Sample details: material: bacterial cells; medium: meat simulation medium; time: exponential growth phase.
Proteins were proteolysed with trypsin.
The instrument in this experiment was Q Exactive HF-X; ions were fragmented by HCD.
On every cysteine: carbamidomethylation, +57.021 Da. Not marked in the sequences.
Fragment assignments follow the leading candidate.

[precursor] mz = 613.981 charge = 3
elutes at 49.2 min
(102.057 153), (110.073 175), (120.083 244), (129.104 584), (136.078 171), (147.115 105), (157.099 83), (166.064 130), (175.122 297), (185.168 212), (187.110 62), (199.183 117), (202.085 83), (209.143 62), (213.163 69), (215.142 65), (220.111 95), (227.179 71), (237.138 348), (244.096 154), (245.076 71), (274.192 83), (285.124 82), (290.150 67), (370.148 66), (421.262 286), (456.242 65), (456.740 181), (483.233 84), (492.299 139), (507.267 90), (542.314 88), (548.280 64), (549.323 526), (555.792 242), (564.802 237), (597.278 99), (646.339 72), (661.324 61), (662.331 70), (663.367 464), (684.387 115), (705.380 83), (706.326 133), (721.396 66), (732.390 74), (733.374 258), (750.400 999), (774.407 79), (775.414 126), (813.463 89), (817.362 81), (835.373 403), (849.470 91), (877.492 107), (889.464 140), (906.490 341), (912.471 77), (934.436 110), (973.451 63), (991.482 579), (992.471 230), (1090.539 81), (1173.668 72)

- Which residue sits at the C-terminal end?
  Arginine [R].

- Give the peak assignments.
  imm E (102.057), imm F (120.083), VG-CO internal (129.104), VG internal (157.099), y1 (175.122), VS internal (187.110), SN internal (202.085), y2 (274.192), y3 (421.262), y4 (492.299), y5 (549.323), y6-NH3 (646.339), y6 (663.367), b5 (706.326), y7-H2O (732.390), y7-NH3 (733.374), y7 (750.400), b6-H2O (817.362), b6 (835.373), y8 (849.470), y9-NH3 (889.464), y9 (906.490), b7 (934.436), b8-H2O (973.451), b9 (1090.539)

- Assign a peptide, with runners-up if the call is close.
  KWFEDEVGVSNGAFVR 99%

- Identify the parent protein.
  HesB/YadR/YfhF family protein (CKN69_11325, A0A2R8A0Y4, Carnobacterium divergens), residues 11 to 26.

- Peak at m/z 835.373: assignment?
  m/z: 835.373 | Ion: b6 | Description: the first 6 residues (KWFEDE), charge 1+